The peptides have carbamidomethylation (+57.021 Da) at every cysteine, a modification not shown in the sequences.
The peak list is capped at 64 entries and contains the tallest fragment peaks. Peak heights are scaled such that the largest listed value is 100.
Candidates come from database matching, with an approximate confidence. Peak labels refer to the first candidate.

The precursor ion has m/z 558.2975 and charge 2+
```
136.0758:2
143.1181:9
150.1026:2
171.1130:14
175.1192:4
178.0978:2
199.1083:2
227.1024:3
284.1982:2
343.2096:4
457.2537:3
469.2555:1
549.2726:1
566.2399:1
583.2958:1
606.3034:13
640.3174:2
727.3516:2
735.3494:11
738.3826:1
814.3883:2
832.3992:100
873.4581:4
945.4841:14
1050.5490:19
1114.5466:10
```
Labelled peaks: 175.1192 (y1), 606.3034 (y5), 735.3494 (y6), 832.3992 (y7), 945.4841 (y8), 171.1130 (b2), 284.1982 (b3), 727.3516 (b7), 814.3883 (y7-H2O), 143.1181 (a2), 199.1083 (int. PE-CO), 227.1024 (int. PE)
ID: AVLPEGCTLR
Confidence in the match: 99%
Not ruled out: none close
Formula: C47H82N14O15S
Monoisotopic mass: 1114.5805 Da
Backbone bonds with an ion: 6 of 9
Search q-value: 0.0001
Observed mass: 1114.580 Da

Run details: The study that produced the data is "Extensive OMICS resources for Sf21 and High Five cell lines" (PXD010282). Species listed for the study: Spodoptera frugiperda and Trichoplusia ni. Conditions of this sample: strain: High Five; material: cells; extract: tryptic peptides, high pH reversed-phase prefractionated; method: MaxQuant Andromeda peak list, HCD FTMS. Proteolysis: trypsin. Fragments with a clear isotope pattern were recalculated as singly charged ions.